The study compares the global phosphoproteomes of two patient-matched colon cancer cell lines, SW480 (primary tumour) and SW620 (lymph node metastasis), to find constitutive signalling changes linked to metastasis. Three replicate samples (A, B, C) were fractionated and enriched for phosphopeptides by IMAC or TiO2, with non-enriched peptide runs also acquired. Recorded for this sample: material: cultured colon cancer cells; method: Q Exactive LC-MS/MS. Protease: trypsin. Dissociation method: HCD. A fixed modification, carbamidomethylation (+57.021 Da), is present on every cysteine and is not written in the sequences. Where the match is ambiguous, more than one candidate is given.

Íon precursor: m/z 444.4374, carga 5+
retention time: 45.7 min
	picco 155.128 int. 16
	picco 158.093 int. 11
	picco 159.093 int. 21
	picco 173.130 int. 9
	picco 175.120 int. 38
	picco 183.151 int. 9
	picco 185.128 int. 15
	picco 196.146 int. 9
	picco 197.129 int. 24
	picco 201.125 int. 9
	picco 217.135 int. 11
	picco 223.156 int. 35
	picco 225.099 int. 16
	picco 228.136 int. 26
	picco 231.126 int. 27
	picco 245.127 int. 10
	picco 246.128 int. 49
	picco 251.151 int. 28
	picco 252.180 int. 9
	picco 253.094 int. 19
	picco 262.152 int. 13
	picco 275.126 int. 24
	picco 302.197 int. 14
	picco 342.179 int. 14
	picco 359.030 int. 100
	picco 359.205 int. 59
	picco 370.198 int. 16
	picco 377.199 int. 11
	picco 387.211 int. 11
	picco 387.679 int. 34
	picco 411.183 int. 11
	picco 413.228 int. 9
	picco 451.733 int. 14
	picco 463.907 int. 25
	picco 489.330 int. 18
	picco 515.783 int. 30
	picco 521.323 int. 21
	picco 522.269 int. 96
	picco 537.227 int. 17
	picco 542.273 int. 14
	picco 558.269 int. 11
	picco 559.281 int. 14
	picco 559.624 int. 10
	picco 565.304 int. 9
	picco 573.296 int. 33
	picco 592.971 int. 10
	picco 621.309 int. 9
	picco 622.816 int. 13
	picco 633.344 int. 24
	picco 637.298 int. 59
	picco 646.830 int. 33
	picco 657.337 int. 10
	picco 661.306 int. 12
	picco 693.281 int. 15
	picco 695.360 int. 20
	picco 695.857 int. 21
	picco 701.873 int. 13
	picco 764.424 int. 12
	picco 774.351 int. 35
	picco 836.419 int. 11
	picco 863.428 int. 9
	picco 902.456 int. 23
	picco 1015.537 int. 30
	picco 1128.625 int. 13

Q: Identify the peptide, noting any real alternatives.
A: VQLTTCIHHIIKHDYPSR
Confidence: 0.99
Other possibilities: n/a

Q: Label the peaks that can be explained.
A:
m/z 158.093: y1-17
m/z 175.120: y1
m/z 228.136: b2
m/z 245.127: y2-17
m/z 262.152: y2
m/z 342.179: y3-17
m/z 359.205: y3
m/z 387.679: y6(2+)
m/z 411.183: int CIH
m/z 451.733: y7(2+)
m/z 522.269: y4
m/z 559.281: y13(3+)
m/z 592.971: y14(3+)
m/z 633.344: y10(2+)
m/z 637.298: y5
m/z 701.873: y11(2+)
m/z 774.351: y6
m/z 902.456: y7
m/z 1015.537: y8
m/z 1128.625: y9

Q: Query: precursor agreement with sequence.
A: By calculation the m/z is 444.4368, which means an error of +1.3 ppm.

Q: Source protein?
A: Importin-7 (IPO7, O95373), residues 108 to 125.

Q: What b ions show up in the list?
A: b2.

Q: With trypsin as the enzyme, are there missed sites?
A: Cleavage was missed after K12, for a total of 1.